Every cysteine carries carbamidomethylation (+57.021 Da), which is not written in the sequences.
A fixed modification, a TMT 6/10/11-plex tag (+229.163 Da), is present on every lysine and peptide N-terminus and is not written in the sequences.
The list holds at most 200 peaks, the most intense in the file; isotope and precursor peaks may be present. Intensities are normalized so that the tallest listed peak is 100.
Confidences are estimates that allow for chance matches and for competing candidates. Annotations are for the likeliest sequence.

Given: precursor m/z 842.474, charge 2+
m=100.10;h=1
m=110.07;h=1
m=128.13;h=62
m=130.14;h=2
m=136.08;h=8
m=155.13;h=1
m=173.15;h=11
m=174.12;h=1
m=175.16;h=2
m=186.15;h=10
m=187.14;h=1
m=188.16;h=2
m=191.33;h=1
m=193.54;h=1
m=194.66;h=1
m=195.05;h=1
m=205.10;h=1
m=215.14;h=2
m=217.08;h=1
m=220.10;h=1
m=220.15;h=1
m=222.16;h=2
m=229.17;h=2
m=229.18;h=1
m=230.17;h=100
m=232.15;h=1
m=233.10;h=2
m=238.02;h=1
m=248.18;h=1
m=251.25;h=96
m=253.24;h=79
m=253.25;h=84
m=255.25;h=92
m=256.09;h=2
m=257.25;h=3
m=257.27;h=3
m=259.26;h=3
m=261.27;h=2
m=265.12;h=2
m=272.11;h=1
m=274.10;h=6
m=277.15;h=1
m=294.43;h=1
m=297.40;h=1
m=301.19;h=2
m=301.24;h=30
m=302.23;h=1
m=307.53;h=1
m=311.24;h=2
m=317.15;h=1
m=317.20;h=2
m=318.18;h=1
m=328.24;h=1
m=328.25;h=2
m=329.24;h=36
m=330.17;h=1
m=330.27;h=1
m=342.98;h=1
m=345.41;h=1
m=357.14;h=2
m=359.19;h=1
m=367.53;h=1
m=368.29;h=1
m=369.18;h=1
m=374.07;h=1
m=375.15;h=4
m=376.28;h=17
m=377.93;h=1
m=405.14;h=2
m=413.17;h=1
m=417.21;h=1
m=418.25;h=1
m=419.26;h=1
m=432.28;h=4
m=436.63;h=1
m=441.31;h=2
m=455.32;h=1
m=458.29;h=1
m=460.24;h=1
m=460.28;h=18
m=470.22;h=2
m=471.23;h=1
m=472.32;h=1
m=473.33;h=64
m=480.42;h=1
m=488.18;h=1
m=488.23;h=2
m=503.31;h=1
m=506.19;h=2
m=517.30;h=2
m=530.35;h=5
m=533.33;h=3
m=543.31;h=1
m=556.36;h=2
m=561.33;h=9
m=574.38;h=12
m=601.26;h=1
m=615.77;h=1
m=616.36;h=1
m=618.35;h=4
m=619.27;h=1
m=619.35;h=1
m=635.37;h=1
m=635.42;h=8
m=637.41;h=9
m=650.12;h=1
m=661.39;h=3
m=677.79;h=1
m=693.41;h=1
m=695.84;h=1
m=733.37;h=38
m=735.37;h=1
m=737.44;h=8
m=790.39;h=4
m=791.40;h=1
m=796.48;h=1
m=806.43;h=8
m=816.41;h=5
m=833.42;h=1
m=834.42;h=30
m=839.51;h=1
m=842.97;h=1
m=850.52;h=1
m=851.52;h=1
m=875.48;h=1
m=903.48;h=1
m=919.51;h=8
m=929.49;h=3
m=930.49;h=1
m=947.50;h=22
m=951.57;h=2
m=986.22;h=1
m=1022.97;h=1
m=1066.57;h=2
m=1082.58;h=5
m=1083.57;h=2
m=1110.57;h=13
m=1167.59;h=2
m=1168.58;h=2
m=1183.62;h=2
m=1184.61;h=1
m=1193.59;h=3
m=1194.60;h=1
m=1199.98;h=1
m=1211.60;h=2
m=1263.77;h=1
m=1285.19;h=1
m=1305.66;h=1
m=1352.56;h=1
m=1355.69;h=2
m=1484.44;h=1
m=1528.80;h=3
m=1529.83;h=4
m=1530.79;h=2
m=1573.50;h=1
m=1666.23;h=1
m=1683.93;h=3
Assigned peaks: 230.17 -> whole tag, 473.33 -> y2, 128.13 -> reporter, 733.37 -> b5, 329.24 -> b1, 301.24 -> a1, 834.42 -> b6, 947.50 -> b7, 460.28 -> b2, 376.28 -> y1, 1110.57 -> b8, 574.38 -> y3, 561.33 -> b3, 919.51 -> a7, 806.43 -> a6, 136.08 -> imm Y, 737.44 -> y4, 274.10 -> int(TGD), 816.41 -> b6-H2O, 1082.58 -> a8, 432.28 -> a2, 375.15 -> int(TGDT), 618.35 -> b4, 533.33 -> a3, 929.49 -> b7-H2O, 1683.93 -> precursor, 951.57 -> y6, 405.14 -> int(MTGD), 130.14 -> reporter, 556.36 -> y3-H2O, 256.09 -> int(TGD-H2O), 1355.69 -> y10, 850.52 -> y5, 543.31 -> b3-H2O, 455.32 -> y2-H2O, 330.17 -> int(DTL), 851.52 -> y5 isotope, 619.35 -> b4 isotope
Candidate: VMTGDTLYTPK (confidence 0.99)
Mods: only the fixed ones
Calculated mass: 1682.9319 Da
Matched intensity: 50%
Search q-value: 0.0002
Protein match: Obscurin-RhoGEF (MGAL_10B050380, A0A8B6D3Z8)
Organism: Mytilus galloprovincialis
Precursor neutral mass: 1682.933 Da
Order not fixed by the main ion series: none

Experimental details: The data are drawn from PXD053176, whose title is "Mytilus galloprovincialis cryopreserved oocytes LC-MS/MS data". The sample was obtained from Mytilus galloprovincialis. Conditions of this sample: material: oocytes; multiplexed conditions: seawater control, DMSO 1.5 M, ethylene glycol 1.5 M, each cryoprotectant with flash freezing or monitored slow freezing; fraction: 5. Proteolytic enzyme: trypsin. Instrument for these spectra: LTQ Orbitrap Elite.